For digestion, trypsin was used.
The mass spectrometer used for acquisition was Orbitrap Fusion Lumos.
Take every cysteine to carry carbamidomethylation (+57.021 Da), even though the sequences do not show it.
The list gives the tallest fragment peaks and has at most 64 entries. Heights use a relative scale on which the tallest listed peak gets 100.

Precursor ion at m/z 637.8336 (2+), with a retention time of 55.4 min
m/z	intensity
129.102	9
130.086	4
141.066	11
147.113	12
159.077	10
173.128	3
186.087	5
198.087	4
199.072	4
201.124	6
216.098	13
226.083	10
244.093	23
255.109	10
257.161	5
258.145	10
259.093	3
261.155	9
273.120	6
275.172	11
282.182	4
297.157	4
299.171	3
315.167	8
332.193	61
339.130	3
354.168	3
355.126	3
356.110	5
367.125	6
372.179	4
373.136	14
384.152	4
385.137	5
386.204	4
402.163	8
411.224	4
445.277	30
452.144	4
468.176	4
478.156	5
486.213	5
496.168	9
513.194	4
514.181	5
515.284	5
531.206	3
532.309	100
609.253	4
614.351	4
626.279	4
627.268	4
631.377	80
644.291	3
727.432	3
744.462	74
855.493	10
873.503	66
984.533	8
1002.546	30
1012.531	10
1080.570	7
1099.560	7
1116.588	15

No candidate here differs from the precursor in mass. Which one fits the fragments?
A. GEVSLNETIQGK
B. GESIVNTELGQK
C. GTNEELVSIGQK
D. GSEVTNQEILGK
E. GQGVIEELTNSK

Candidate C. Ion types: b and y; matched: 3 for A, 4 for B, 15 for C, 1 for D and 2 for E.

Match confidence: confident
Annotation:
129.102 y1-H2O
130.086 y1-NH3
141.066 b2-H2O
147.113 y1
159.077 b2
173.128 int(SI-CO)
186.087 int(GQ)
198.087 int(TN-H2O)
201.124 int(SI)
216.098 int(TN)
226.083 int(NE-H2O)
244.093 int(NE)
255.109 b3-H2O
257.161 y2-H2O
258.145 y2-NH3
259.093 int(EE)
273.120 b3
275.172 y2
299.171 int(IGQ)
315.167 y3-NH3
332.193 y3
354.168 int(EEL-H2O)
355.126 int(NEE-H2O)
372.179 int(EEL)
373.136 int(NEE)
384.152 b4-H2O
385.137 b4-NH3
386.204 int(SIGQ)
402.163 b4
445.277 y4
513.194 b5-H2O
514.181 b5-NH3
515.284 y5-NH3
531.206 b5
532.309 y5
614.351 y6-NH3
626.279 b6-H2O
627.268 b6-NH3
631.377 y6
644.291 b6
727.432 y7-NH3
744.462 y7
855.493 y8-H2O
873.503 y8
984.533 y9-H2O
1002.546 y9
1099.560 y10-NH3
1116.588 y10